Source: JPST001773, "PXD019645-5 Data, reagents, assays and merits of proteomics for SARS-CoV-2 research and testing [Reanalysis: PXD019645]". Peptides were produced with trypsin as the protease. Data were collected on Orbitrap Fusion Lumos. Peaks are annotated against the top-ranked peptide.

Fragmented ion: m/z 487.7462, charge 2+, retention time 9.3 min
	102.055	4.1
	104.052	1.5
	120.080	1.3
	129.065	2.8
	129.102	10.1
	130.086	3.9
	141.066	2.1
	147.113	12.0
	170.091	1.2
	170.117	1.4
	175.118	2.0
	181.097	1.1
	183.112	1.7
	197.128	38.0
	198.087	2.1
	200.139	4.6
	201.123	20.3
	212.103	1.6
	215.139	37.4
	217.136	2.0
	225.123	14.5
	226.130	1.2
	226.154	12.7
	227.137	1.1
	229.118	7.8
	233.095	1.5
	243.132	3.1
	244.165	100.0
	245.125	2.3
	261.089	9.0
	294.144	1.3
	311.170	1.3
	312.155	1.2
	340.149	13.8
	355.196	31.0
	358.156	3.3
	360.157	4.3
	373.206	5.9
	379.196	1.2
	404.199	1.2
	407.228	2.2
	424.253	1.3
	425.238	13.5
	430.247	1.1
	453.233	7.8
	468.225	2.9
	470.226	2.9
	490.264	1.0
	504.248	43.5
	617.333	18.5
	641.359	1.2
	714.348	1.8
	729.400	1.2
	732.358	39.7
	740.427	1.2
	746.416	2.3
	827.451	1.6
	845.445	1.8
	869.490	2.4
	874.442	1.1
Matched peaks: y1 at 147.11, y2 at 244.17, y3 at 373.21, y4 at 504.25, y5 at 617.33, y6 at 732.36, y7 at 845.45, b2 at 243.13, b3 at 358.16, y1-H2O at 129.10, y1-NH3 at 130.09, y2-H2O at 226.15, y2-NH3 at 227.14, y3-H2O at 355.20, y6-H2O at 714.35, b2-H2O at 225.12, b3-H2O at 340.15, b4-H2O at 453.23, a1 at 102.06, a2 at 215.14, internal-LD-CO at 201.12, internal-LD at 229.12, internal-ME-CO at 233.10, internal-ME at 261.09, internal-DIM at 360.16, Imm-M at 104.05
Peptide call: ELDIMEPK
Match probability: 99%
Next best: none
Precursor error: -1.2 ppm; Share of listed intensity explained: 79%; Backbone bonds with an ion: 7 of 7; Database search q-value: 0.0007; Order taken from the database: none